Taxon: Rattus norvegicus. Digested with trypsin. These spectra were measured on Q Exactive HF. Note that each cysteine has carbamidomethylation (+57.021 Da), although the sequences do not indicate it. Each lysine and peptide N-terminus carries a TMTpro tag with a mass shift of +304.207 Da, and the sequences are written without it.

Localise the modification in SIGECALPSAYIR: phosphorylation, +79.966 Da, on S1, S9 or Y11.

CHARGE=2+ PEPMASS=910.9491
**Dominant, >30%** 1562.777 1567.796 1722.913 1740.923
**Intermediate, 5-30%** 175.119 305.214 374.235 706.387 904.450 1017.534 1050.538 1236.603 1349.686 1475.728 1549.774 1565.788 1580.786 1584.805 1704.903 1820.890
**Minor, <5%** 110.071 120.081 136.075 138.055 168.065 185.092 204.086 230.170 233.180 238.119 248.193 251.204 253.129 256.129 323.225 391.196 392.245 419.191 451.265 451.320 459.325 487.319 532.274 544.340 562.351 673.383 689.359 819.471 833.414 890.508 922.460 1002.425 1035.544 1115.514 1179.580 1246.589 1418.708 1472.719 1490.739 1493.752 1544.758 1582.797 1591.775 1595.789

S1 carries the modification: S[Phospho]IGECALPSAYIR. The fragment evidence, y6 at 706.387, y9 at 1050.538 and y11 at 1236.603, agrees with S1 but not with S9. For y6 at 706.387, y9 at 1050.538 and y11 at 1236.603, S1 gives a match and placement on Y11 gives none.

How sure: 99%
Fragment matches: 136.08 = immonium Y; 175.12 = y1; 238.12 = internal PSA-H2O; 256.13 = internal PSA; 305.21 = whole tag; 419.19 = internal PSAY; 451.27 = y3; 487.32 = b2-H3PO4; 532.27 = internal PSAYI; 544.34 = b3-H3PO4; 673.38 = b4-H3PO4; 689.36 = y6-NH3; 706.39 = y6; 819.47 = y7; 833.41 = b5-H3PO4; 890.51 = y8; 904.45 = b6-H3PO4; 1002.43 = b6; 1017.53 = b7-H3PO4; 1050.54 = y9; 1115.51 = b7; 1179.58 = y10; 1236.60 = y11; 1349.69 = y12; 1820.89 = precursor